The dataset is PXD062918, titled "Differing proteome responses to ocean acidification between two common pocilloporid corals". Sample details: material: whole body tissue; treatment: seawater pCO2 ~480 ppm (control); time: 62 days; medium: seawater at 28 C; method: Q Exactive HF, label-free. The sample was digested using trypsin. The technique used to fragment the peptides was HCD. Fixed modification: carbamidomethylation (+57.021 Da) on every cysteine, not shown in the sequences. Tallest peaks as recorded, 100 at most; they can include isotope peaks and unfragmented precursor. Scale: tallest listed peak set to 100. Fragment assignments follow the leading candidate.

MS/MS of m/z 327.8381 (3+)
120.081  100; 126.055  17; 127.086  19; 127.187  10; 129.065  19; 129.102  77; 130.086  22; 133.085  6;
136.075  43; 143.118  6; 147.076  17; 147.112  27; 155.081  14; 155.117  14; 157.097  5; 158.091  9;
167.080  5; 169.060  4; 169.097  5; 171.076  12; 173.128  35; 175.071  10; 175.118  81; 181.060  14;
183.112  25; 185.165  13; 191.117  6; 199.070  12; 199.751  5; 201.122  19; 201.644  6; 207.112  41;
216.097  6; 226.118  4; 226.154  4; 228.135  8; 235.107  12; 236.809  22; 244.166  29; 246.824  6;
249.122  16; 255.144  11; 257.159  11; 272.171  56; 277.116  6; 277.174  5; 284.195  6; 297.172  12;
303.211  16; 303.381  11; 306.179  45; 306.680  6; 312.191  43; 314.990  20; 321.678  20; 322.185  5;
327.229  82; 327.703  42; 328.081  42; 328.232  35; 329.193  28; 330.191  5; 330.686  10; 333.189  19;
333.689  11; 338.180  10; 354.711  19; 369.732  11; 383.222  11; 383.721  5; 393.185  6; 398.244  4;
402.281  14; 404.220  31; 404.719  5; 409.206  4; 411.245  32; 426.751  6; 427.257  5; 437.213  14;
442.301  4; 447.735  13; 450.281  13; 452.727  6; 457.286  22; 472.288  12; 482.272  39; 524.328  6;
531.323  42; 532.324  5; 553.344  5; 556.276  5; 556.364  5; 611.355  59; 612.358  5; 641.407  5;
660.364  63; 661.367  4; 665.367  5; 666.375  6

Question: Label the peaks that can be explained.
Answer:
ion	m/z
y1	175.118
y2	303.211
y3	402.281
y3²⁺	201.644
y4	531.323
y5	660.364
y5²⁺	330.686
y6²⁺	404.220
y7²⁺	447.735
b2	175.071
y1-NH3	158.091
y4-H2O²⁺	257.159
y5-H2O²⁺	321.678
a2	147.076
immonium F	120.081
y6²⁺ iso1	404.719
y4 iso1	532.324
y5 iso1	661.367

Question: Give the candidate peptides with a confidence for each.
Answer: SSFEEVKR (confidence 99%)